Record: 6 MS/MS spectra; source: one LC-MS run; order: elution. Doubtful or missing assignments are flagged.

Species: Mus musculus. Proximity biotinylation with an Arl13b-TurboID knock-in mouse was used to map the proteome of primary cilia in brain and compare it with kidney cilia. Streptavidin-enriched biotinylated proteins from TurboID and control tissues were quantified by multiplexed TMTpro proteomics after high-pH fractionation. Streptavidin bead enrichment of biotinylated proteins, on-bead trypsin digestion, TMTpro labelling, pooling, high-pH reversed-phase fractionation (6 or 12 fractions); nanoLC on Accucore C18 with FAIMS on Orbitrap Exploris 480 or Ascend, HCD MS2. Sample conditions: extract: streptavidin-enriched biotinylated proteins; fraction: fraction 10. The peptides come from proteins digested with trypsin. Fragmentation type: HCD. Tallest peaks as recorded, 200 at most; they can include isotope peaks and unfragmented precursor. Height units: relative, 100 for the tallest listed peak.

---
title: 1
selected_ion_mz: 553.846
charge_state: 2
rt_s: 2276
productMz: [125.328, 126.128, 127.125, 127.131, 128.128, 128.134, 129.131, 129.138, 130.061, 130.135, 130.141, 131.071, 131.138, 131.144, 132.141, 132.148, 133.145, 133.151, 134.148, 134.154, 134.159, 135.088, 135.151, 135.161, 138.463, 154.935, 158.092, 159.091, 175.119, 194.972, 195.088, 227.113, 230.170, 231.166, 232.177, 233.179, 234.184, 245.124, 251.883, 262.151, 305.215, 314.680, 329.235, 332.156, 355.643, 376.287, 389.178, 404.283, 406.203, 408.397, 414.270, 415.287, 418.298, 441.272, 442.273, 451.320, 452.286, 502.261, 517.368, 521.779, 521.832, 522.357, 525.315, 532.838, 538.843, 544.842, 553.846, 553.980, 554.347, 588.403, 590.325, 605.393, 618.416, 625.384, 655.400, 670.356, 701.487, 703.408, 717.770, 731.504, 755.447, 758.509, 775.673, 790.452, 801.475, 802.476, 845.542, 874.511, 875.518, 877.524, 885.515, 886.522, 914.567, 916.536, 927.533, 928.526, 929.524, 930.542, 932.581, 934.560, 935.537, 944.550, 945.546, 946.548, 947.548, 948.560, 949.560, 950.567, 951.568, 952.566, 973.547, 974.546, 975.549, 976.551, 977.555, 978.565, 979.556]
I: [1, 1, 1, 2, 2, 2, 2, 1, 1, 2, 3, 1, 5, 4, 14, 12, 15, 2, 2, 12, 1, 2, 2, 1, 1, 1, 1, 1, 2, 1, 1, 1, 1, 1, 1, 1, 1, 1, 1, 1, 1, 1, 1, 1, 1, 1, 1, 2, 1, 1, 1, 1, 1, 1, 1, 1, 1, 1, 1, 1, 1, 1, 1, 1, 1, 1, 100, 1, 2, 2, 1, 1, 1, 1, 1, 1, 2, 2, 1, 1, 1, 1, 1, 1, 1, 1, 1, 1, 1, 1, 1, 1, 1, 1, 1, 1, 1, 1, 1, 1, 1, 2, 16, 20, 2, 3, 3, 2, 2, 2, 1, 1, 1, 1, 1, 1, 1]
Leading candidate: (+304.21)-VLAIGSSR (99%)
Formula: C42[13C]7H88N12[15N]2O14; Bonds covered: 7 of 7
Ions assigned:
tag reporter	126.128
tag reporter	127.125
tag reporter	127.131
tag reporter	128.128
tag reporter	128.134
tag reporter	129.131
tag reporter	129.138
tag reporter	130.135
tag reporter	130.141
tag reporter	131.138
tag reporter	131.144
tag reporter	132.141
tag reporter	132.148
tag reporter	133.145
tag reporter	133.151
tag reporter	134.148
tag reporter	134.154
tag reporter	134.159
tag reporter	135.151
tag reporter	135.161
y1-NH3	158.092
y1	175.119
y2-NH3	245.124
y2	262.151
intact tag	305.215
y3-NH3	332.156
a1	376.287
y4-NH3	389.178
b1	404.283
y4	406.203
y5-NH3	502.261
b2	517.368
parent-H2O++	544.842
parent++	553.846
parent++ iso1	554.347
b3	588.403
y6	590.325
b4	701.487
y7	703.408
b5	758.509
b6	845.542
b7-H2O	914.567
b7	932.581

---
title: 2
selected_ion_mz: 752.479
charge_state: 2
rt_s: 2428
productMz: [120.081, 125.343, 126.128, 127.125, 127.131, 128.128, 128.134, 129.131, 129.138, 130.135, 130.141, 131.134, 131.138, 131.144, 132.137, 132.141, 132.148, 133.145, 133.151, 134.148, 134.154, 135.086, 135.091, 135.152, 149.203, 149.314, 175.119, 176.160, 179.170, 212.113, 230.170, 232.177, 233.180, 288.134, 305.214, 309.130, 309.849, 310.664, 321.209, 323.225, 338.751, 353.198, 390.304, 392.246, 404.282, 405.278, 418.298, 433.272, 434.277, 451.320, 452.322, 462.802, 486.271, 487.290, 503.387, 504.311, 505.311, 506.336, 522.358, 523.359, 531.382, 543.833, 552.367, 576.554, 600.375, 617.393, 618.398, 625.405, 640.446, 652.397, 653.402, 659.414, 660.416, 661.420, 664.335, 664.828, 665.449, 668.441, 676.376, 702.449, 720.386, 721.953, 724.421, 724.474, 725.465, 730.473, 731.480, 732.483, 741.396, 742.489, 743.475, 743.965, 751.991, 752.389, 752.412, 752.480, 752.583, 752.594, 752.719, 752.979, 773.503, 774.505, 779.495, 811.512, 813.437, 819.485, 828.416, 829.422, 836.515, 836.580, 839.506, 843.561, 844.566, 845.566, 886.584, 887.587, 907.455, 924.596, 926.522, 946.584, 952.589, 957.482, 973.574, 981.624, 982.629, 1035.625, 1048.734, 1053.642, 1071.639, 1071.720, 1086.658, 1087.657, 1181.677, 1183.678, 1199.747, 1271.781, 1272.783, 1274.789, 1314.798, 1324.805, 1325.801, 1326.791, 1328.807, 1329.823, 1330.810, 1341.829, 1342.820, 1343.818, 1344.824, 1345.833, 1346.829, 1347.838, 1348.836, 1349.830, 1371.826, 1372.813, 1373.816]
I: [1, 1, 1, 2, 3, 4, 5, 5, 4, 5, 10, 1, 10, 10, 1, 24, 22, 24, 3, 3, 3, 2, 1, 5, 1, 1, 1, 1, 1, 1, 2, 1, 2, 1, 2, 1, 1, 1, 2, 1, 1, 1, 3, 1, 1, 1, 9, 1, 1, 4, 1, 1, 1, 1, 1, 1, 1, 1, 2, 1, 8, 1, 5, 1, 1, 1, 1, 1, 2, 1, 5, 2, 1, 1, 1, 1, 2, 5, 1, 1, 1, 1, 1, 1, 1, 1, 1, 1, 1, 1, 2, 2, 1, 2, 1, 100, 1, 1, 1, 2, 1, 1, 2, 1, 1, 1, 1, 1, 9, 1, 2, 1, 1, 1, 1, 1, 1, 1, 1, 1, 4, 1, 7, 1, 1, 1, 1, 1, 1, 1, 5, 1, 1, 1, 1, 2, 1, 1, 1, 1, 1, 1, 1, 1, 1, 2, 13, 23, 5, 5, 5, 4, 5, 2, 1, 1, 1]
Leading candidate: (+304.21)-LLHGNITK(+304.21) (99%)
Formula: C56[13C]14H120N14[15N]4O17; Bonds covered: 7 of 7
Ions assigned:
tag reporter	126.128
tag reporter	127.125
tag reporter	127.131
tag reporter	128.128
tag reporter	128.134
tag reporter	129.131
tag reporter	129.138
tag reporter	130.135
tag reporter	130.141
tag reporter	131.134
tag reporter	131.138
tag reporter	131.144
tag reporter	132.137
tag reporter	132.141
tag reporter	132.148
tag reporter	133.145
tag reporter	133.151
tag reporter	134.148
tag reporter	134.154
tag reporter	135.152
intact tag	305.214
internal HGN	309.130
a1	390.304
b1	418.298
y1	451.320
y1 iso1	452.322
y6++	487.290
a2	503.387
b2	531.382
y7++	543.833
y2	552.367
a3	640.446
y3	665.449
b3	668.441
b4	725.465
parent-H2O++	743.475
parent-NH3++	743.965
parent++	752.480
y4	779.495
a5	811.512
y5-NH3	819.485
y5	836.515
b5	839.506
a6	924.596
b6	952.589
y6	973.574
b7-H2O	1035.625
b7	1053.642
y7	1086.658
y7 iso1	1087.657

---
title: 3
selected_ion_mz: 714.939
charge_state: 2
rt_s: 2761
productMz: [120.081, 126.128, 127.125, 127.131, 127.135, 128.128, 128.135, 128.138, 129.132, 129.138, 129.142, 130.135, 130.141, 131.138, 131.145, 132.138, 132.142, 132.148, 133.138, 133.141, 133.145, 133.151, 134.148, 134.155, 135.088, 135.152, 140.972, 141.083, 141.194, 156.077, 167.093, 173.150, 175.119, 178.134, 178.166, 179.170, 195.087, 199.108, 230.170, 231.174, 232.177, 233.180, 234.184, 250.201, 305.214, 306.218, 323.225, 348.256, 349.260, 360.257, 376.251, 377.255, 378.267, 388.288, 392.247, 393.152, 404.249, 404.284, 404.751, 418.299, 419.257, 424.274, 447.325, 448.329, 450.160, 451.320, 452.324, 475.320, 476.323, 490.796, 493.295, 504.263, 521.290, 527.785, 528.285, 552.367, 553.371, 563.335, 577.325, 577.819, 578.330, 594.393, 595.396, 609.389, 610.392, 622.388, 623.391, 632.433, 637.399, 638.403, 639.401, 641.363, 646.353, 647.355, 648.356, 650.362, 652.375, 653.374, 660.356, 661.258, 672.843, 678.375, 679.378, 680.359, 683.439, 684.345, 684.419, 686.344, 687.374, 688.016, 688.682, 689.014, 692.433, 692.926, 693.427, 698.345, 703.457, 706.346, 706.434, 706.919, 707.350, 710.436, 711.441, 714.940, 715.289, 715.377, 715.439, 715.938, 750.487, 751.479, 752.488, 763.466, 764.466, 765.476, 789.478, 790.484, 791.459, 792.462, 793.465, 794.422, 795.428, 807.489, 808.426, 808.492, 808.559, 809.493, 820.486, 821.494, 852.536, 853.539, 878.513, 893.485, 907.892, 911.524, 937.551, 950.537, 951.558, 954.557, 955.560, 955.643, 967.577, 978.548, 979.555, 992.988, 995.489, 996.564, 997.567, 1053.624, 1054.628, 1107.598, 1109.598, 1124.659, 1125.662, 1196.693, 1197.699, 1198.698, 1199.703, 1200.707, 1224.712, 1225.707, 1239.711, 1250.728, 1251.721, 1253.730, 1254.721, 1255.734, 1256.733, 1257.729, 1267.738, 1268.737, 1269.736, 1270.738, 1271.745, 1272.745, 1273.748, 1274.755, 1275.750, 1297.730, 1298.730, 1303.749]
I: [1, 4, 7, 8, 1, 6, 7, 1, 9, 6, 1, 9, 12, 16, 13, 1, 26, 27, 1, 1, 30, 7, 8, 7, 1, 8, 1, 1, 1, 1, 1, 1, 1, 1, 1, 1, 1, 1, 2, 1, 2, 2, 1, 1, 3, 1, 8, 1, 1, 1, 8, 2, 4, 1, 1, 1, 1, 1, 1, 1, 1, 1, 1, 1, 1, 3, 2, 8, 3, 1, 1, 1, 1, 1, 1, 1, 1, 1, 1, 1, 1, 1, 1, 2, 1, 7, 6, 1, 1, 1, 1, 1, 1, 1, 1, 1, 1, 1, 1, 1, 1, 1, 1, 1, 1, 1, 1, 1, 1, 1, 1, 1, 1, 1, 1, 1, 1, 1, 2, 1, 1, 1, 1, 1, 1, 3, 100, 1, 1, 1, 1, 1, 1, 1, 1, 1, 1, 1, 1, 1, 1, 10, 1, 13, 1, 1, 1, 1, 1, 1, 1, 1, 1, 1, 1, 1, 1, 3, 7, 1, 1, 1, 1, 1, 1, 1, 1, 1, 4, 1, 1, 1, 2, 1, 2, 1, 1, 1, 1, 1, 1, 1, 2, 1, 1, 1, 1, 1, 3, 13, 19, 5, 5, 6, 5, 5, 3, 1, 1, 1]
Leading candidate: (+304.21)-AVFPTGTK(+304.21) (99%)
Formula: C54[13C]14H111N11[15N]4O17; Bonds covered: 7 of 7
Ions assigned:
imm F	120.081
tag reporter	126.128
tag reporter	127.125
tag reporter	127.131
tag reporter	127.135
tag reporter	128.128
tag reporter	128.135
tag reporter	128.138
tag reporter	129.132
tag reporter	129.138
tag reporter	129.142
tag reporter	130.135
tag reporter	130.141
tag reporter	131.138
tag reporter	131.145
tag reporter	132.138
tag reporter	132.142
tag reporter	132.148
tag reporter	133.138
tag reporter	133.141
tag reporter	133.145
tag reporter	133.151
tag reporter	134.148
tag reporter	134.155
tag reporter	135.152
intact tag	305.214
intact tag iso1	306.218
a1	348.256
a1 iso1	349.260
b1	376.251
b1 iso1	377.255
y5++	404.249
y5++ iso1	404.751
a2	447.325
a2 iso1	448.329
y1	451.320
y1 iso1	452.324
b2	475.320
b2 iso1	476.323
y2	552.367
y2 iso1	553.371
a3	594.393
a3 iso1	595.396
y3	609.389
y3 iso1	610.392
b3	622.388
b3 iso1	623.391
y4	710.436
y4 iso1	711.441
parent++	714.940
y5-H2O	789.478
y5	807.489
b5	820.486
y6	954.557
y7	1053.624

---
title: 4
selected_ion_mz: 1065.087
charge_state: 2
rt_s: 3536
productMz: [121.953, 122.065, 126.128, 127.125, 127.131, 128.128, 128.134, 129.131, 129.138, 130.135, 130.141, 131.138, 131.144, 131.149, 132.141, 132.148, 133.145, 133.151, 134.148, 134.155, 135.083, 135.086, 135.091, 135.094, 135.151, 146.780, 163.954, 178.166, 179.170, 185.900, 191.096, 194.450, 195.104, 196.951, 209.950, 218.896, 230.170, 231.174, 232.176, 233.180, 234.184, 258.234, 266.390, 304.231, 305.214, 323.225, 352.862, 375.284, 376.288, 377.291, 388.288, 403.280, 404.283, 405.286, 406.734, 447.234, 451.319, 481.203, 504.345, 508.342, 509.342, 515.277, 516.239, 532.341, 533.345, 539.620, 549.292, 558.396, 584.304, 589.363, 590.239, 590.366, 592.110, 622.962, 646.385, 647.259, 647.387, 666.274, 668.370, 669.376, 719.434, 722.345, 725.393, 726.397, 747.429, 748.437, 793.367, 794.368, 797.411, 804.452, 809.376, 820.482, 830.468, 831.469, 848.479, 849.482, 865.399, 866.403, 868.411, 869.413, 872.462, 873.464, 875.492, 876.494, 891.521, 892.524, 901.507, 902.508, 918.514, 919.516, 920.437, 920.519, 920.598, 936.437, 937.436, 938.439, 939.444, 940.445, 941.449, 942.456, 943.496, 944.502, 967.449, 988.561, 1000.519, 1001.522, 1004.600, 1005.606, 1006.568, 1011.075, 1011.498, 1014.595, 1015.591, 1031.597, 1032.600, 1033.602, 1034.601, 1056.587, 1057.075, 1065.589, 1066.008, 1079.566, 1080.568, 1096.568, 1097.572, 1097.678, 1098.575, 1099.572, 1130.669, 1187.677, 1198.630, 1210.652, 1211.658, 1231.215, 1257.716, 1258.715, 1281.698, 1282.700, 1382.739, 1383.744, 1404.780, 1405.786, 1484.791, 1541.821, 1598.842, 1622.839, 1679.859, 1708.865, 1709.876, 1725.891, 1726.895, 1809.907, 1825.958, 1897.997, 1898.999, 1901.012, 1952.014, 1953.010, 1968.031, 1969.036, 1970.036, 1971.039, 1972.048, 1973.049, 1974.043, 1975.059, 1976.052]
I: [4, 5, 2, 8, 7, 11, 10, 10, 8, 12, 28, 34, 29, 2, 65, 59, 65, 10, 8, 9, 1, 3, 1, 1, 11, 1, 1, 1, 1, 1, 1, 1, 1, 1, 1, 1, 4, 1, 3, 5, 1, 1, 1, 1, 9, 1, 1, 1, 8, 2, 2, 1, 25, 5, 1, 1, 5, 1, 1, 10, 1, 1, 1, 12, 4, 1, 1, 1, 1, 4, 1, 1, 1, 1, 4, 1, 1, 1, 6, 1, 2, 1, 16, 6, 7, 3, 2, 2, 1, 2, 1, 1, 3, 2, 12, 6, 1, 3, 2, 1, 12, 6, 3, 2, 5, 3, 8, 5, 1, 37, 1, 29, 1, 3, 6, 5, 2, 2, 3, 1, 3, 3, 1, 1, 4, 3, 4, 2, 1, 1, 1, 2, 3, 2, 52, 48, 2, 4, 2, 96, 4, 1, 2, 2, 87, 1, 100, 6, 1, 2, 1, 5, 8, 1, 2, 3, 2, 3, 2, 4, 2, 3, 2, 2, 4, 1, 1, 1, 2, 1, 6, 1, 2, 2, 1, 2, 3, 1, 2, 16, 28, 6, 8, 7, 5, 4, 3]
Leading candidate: (+304.21)-VQGGTTAIPGAFGC(+57.02)GK(+304.21) (99%)
Formula: C81[13C]14H155N21[15N]4O27S; Bonds covered: 15 of 15
Ions assigned:
tag reporter	126.128
tag reporter	127.125
tag reporter	127.131
tag reporter	128.128
tag reporter	128.134
tag reporter	129.131
tag reporter	129.138
tag reporter	130.135
tag reporter	130.141
tag reporter	131.138
tag reporter	131.144
tag reporter	131.149
tag reporter	132.141
tag reporter	132.148
tag reporter	133.145
tag reporter	133.151
tag reporter	134.148
tag reporter	134.155
tag reporter	135.151
intact tag	305.214
a1	376.288
a1 iso1	377.291
b1	404.283
b1 iso1	405.286
y1	451.319
a2	504.345
y2	508.342
y2 iso1	509.342
b2	532.341
b2 iso1	533.345
y8++	549.292
b3	589.363
internal PGAFGC(+57.02)	590.239
b3 iso1	590.366
b4	646.385
b4 iso1	647.387
y3	668.370
y3 iso1	669.376
a5	719.434
y4	725.393
y4 iso1	726.397
b5	747.429
b5 iso1	748.437
a6	820.482
b6-H2O	830.468
b6-H2O iso1	831.469
b6	848.479
b6 iso1	849.482
y5	872.462
y5 iso1	873.464
a7	891.521
a7 iso1	892.524
b7-H2O	901.507
b7-H2O iso1	902.508
b7	919.516
b7 iso1	920.519
y6	943.496
y6 iso1	944.502
y7	1000.519
y7 iso1	1001.522
a8	1004.600
a8 iso1	1005.606
b8-H2O	1014.595
b8	1032.600
b8 iso1	1033.602
b8 iso2	1034.601
y8	1097.572
y8 iso1	1098.575
y8 iso2	1099.572
y9	1210.652
y9 iso1	1211.658
b11	1257.716
y10	1281.698
y11	1382.739
b12	1404.780
y15-NH3	1708.865
y15-NH3 iso1	1709.876
y15	1725.891

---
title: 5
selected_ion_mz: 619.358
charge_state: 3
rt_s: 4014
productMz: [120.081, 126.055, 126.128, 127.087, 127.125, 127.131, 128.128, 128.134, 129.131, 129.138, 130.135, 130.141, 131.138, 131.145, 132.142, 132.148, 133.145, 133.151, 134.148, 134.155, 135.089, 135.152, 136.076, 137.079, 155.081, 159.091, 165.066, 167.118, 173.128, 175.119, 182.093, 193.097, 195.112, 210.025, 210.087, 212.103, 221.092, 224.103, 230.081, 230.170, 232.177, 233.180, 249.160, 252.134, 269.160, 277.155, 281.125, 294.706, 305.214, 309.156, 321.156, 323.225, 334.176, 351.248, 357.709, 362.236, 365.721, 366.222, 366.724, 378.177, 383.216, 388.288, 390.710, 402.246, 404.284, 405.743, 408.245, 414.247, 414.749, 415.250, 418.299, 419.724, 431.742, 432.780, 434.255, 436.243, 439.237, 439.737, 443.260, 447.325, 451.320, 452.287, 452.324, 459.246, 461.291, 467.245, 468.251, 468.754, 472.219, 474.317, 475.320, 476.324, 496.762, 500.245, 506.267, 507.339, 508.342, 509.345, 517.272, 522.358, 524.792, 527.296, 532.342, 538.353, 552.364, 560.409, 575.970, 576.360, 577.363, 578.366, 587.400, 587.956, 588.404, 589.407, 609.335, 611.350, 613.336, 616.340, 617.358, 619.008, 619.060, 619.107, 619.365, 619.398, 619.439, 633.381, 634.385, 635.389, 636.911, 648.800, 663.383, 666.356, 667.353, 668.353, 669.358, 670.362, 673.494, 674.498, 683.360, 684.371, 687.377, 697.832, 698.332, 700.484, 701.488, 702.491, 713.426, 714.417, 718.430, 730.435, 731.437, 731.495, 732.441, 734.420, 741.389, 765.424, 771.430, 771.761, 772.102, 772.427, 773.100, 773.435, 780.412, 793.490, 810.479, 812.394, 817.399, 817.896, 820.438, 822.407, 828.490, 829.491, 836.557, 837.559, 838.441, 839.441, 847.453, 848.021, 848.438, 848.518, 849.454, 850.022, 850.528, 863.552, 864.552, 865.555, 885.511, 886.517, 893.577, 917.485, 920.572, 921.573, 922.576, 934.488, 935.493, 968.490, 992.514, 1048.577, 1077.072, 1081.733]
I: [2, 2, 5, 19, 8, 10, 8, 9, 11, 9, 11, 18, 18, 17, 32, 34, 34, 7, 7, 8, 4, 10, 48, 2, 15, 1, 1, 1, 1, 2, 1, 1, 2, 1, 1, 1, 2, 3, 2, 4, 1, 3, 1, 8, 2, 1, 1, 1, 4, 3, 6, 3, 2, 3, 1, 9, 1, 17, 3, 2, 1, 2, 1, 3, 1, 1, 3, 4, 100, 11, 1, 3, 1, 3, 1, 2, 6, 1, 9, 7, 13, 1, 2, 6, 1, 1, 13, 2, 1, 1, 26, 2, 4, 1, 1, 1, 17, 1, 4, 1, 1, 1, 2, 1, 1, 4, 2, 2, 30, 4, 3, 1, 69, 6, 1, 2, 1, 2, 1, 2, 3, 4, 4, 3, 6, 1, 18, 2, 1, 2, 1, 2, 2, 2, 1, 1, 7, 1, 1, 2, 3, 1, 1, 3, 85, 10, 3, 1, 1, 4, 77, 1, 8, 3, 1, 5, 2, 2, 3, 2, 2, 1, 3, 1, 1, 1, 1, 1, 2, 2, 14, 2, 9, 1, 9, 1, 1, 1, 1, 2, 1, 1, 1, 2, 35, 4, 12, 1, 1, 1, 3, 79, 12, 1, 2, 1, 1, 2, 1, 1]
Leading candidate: (+304.21)-GILLYGPP(+15.99)GC(+57.02)GK(+304.21) (50%)
Ions assigned:
tag reporter	126.128
internal GP-CO	127.087
tag reporter	127.125
tag reporter	127.131
tag reporter	128.128
tag reporter	128.134
tag reporter	129.131
tag reporter	129.138
tag reporter	130.135
tag reporter	130.141
tag reporter	131.138
tag reporter	131.145
tag reporter	132.142
tag reporter	132.148
tag reporter	133.145
tag reporter	133.151
tag reporter	134.148
tag reporter	134.155
tag reporter	135.152
imm Y	136.076
imm Y iso1	137.079
internal GP	155.081
internal YG-CO	193.097
internal YG	221.092
internal LY-CO	249.160
internal LY	277.155
intact tag	305.214
internal LYG	334.176
b1	362.236
y5++	419.724
a2	447.325
y1	451.320
y1 iso1	452.324
y6++	468.251
y6++ iso1	468.754
b2	475.320
b2 iso1	476.324
y7++	496.762
y2	508.342
y2 iso1	509.345
a3	560.409
b3	588.404
b3 iso1	589.407
a4	673.494
a4 iso1	674.498
b4	701.488
b4 iso1	702.491
a5	836.557
a5 iso1	837.559
y5	838.441
y5 iso1	839.441
b5	864.552
b5 iso1	865.555
a6	893.577
b6	921.573
b6 iso1	922.576
y6	935.493
y7	992.514

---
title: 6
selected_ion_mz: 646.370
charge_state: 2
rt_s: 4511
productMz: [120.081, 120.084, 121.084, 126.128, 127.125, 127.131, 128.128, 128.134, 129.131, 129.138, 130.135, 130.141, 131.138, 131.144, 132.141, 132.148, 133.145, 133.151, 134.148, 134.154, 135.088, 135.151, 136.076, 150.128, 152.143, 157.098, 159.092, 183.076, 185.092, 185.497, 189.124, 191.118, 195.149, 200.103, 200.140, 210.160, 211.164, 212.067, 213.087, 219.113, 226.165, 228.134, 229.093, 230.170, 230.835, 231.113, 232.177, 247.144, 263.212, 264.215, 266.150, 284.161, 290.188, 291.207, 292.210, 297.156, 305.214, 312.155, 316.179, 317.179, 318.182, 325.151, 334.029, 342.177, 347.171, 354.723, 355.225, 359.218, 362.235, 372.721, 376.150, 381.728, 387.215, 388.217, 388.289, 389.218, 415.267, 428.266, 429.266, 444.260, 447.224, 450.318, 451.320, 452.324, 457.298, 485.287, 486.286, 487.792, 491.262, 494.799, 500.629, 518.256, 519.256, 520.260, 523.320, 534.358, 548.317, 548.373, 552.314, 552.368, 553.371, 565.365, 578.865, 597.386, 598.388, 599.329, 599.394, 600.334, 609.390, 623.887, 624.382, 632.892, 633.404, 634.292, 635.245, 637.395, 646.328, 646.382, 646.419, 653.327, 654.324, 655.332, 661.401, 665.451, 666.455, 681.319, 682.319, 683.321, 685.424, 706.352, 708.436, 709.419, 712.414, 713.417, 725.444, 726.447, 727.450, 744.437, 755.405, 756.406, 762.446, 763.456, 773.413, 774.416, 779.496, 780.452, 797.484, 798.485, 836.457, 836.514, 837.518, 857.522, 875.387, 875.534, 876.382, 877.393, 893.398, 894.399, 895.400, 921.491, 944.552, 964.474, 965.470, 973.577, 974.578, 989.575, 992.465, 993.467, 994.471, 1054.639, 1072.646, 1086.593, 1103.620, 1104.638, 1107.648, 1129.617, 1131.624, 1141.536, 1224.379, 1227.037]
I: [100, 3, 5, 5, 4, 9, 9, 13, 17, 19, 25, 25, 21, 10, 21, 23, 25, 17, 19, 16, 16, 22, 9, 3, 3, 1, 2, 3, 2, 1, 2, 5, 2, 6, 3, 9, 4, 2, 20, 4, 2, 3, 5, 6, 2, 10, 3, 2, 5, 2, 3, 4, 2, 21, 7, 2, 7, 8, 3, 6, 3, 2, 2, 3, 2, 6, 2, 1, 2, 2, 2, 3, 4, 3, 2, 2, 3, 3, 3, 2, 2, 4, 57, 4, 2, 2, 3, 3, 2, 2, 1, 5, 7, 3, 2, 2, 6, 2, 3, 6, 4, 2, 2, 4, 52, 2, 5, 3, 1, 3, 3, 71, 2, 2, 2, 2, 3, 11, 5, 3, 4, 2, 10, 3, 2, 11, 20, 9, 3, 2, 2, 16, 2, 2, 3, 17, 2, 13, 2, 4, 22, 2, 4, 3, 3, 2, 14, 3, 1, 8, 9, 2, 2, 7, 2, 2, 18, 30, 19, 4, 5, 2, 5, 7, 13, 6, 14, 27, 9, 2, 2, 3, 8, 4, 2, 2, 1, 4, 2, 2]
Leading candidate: (+304.21)-GWLTINNIG (65%)
Ions assigned:
tag reporter	126.128
tag reporter	127.125
tag reporter	127.131
tag reporter	128.128
tag reporter	128.134
tag reporter	129.131
tag reporter	129.138
tag reporter	130.135
tag reporter	130.141
tag reporter	131.138
tag reporter	131.144
tag reporter	132.141
tag reporter	132.148
tag reporter	133.145
tag reporter	133.151
tag reporter	134.148
tag reporter	134.154
tag reporter	135.151
imm W	159.092
y2	189.124
intact tag	305.214
b1	362.235
b2	548.317
a3	633.404
b3	661.401
b4	762.446
b4 iso1	763.456
b5-H2O	857.522
b5	875.534
b6	989.575
b7-NH3	1086.593
b7	1103.620